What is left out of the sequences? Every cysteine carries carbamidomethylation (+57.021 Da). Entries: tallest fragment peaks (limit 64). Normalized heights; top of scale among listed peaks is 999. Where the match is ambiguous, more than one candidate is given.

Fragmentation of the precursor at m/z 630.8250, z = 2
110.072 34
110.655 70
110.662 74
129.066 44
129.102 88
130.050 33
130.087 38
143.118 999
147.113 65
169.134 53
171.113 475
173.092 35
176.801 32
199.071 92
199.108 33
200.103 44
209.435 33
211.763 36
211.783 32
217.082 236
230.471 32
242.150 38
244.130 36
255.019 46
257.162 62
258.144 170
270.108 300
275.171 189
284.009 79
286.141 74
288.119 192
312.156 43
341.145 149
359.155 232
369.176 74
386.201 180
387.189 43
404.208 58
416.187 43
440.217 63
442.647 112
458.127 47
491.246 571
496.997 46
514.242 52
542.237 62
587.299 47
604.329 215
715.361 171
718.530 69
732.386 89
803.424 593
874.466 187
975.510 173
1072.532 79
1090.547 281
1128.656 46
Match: AVDTAAQISEQK (prob. 0.99)
Explained intensity: 83%
Neutral mass: 1259.635 Da
Order not shown by the fragments: A1-V2
Fragment assignments:
147.113	y1
275.171	y2
404.208	y3
491.246	y4
604.329	y5
732.386	y6
803.424	y7
874.466	y8
975.510	y9
1090.547	y10
171.113	b2
286.141	b3
387.189	b4
129.102	y1-H2O
130.087	y1-NH3
257.162	y2-H2O
386.201	y3-H2O
587.299	y5-NH3
715.361	y6-NH3
1072.532	y10-H2O
369.176	b4-H2O
440.217	b5-H2O
143.118	a2
258.144	a3
173.092	TA internal
199.071	DT-H2O internal
200.103	AQ internal
217.082	DT internal
242.150	QI internal
244.130	TAA internal
270.108	DTA-H2O internal
288.119	DTA internal
359.155	DTAA internal

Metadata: The sample comes from Homo sapiens. Ions fragmented via HCD.